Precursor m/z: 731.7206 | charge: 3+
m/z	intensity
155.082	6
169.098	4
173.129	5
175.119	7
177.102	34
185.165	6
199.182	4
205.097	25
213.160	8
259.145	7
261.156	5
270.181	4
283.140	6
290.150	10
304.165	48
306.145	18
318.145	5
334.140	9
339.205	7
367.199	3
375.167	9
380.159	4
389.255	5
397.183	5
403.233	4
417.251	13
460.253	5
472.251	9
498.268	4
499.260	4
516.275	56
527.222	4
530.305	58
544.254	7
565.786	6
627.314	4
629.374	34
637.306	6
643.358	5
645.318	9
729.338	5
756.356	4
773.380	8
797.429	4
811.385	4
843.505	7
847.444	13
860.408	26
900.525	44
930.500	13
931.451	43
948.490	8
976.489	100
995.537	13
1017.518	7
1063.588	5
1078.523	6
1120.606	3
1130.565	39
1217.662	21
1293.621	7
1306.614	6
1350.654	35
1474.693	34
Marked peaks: 155.082 int(PG), 175.119 y1, 177.102 a1, 205.097 b1, 306.145 a2, 318.145 int(PGY), 334.140 b2, 375.167 int(PGYG), 530.305 y5, 565.786 b9^2, 629.374 y6, 637.306 b4, 843.505 y8, 847.444 b6, 900.525 y9, 930.500 y17^2, 948.490 a7, 976.489 b7, 1063.588 y10, 1120.606 y11, 1130.565 b9, 1217.662 y12, 1293.621 b10, 1350.654 b11
Match: (+57.02)-FEFRPLEPGYGLTVGNALR
How sure: low, 50%
Alternative assignments: FE(+57.02)FRPLEPGYGLTVGNALR (very low, 35%); anything else (very low, 15%)
Same sequence; the site is what is uncertain.
Protein match: DNA-directed RNA polymerase subunit alpha (rpoA, A0A1J7BX58); Residues: 24-42; Taxon: Flavobacterium johnsoniae; Observed mass: 2192.140 Da

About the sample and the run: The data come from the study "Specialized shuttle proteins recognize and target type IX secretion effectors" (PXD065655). Biological source: Flavobacterium johnsoniae. The sample: strain: CJ1827 (streptomycin-resistant derivative of ATCC 17061); material: cell lysate; medium: Casitone Yeast Extract (CYE); extract: anti-GFP co-immunoprecipitation after DSSO cross-linking. Peptides were generated by digestion with trypsin. Instrument: Q Exactive Plus. Processing: isotope clusters collapsed and converted to charge 1; other peaks left as measured.